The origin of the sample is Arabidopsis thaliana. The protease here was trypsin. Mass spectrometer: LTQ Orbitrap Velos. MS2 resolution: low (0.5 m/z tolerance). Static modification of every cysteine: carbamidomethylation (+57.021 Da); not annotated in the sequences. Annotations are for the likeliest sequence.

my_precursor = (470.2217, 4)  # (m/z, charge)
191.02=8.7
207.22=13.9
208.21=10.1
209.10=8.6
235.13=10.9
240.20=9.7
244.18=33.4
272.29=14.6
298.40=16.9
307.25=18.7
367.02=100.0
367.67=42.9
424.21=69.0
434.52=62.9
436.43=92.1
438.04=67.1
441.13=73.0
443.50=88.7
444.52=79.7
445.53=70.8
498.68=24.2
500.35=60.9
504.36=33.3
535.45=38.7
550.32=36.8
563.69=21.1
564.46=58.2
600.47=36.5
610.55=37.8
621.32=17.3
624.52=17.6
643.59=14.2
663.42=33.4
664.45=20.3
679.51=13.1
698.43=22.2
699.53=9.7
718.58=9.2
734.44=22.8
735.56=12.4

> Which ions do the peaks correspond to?
m/z 272.29: y2+ +PR
m/z 500.35: y4+ +NN
m/z 663.42: y5+ +Y
m/z 734.44: y6+ +A
m/z 436.43: y7++ +H
m/z 610.55: y10++ +HNP
m/z 504.36: b8++
m/z 240.20: b2-NH3+
m/z 498.68: b12+++ or y12+++
m/z 735.56: y6+ 13C

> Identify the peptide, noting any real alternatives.
QQQHHHNPHAYNNPR (near certain, 99%)

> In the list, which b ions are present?
b8.

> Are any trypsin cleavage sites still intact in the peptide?
None were missed.

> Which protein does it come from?
UBP1-associated protein 2A (UBA2A, Q9LES2), residues 329 to 343.